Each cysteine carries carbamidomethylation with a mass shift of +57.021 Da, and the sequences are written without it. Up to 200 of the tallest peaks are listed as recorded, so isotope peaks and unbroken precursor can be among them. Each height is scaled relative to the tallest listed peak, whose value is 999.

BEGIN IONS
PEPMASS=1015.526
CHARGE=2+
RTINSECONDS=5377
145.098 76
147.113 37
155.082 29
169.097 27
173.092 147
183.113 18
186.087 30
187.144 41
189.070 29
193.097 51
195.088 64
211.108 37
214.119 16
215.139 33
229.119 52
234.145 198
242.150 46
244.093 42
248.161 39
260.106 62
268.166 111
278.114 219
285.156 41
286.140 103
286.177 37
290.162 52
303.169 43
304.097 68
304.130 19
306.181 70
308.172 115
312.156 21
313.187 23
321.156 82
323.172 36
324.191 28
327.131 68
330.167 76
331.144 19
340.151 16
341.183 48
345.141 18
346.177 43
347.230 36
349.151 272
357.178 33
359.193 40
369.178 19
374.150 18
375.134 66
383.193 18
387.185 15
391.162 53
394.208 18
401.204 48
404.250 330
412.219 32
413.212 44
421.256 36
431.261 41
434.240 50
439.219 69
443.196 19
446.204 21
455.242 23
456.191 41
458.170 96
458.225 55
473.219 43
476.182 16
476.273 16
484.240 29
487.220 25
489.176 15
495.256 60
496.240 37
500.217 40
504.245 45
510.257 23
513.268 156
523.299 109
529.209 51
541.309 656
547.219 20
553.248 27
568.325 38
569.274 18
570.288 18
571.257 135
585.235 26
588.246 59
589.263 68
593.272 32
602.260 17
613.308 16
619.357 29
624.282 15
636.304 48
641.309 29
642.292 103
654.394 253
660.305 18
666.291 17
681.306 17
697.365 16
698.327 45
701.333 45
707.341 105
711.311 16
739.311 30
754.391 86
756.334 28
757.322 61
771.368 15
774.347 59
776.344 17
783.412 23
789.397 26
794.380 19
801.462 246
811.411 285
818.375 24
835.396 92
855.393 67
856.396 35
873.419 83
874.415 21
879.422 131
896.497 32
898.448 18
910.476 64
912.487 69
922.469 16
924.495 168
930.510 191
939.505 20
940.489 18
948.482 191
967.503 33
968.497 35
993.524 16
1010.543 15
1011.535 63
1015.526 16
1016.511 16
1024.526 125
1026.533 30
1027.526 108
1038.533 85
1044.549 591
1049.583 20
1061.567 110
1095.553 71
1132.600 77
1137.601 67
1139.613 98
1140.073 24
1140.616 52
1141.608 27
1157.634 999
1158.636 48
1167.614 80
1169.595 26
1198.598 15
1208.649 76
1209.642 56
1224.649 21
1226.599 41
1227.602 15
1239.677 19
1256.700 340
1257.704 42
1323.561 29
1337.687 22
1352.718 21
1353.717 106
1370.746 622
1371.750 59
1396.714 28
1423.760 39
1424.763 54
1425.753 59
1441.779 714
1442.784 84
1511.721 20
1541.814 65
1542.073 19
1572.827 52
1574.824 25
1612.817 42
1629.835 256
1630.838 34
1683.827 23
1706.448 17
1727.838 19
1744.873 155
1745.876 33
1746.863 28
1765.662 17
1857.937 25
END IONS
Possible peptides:
#1 ATLDGMANVLNEFLHGISK (prob. 99%)
Modifications: none; Calculated mass: 2029.0303 Da; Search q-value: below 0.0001; Protein match: Cytoplasmic filament protein A (cfpA, Q9RR47); Observed mass: 2029.037 Da
Fragment annotation: 1157.634 y10, 1441.779 y13, 541.309 y5, 1370.746 y12, 1044.549 y9, 1256.700 y11, 404.250 y4, 1629.835 y15, 654.394 y6, 801.462 y7, 234.145 y2, 930.510 y8, 1744.873 y16, 173.092 b2, 571.257 b6-H2O, 308.172 int. LHG, 268.166 b3-H2O, 523.299 y5-H2O, 1027.526 y9-NH3, 1353.717 y12-NH3, 286.140 int. LDG, 642.292 b7-H2O, 1139.613 y10-H2O, 1442.784 y13 iso1, 873.419 b9, 145.098 a2, 330.167 int. TLD, 912.487 y8-H2O, 589.263 b6, 304.097 int. DGM, 375.134 int. DGMA, 195.088 int. HG, 260.106 int. GMA, 757.322 b8-NH3, 774.347 b8, 1371.750 y12 iso1, 458.225 b5, 1424.763 y13-NH3, 391.162 int. NEF, 1572.827 y14, 1140.616 y10-H2O iso1, 229.119 int. LD, 401.204 b4, 1158.636 y10 iso1, 504.245 int. LNEF, 1257.704 y11 iso1, 1612.817 y15-NH3, 244.093 int. NE, 285.156 int. ANV, 187.144 int. TL-CO, 1423.760 y13-H2O, 286.177 b3, 147.113 y1, 347.230 y3, 421.256 int. LHGI, 968.497 b10-H2O, 1630.838 y15 iso1, 357.178 int. LNE, 215.139 int. TL, 1745.876 y16 iso1, 1026.533 y9-H2O, 186.087 int. AN, 155.082 b2-H2O, 189.070 int. GM, 756.334 b8-H2O, 1683.827 b16, 455.242 int. FLHG, 874.415 b9 iso1, 312.156 int. TLD-H2O, 1727.838 y16-NH3, 1239.677 y11-NH3, 383.193 b4-H2O, 374.150 int. GMAN, 660.305 b7, 214.119 int. NV, 1015.526 parent++, 387.185 int. TLDG

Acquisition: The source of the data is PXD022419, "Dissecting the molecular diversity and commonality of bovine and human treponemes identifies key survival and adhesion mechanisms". Recorded for this sample: organism: Treponema phagedenis; material: cell pellet. The proteins had been digested by trypsin. MS/MS acquired on Q Exactive.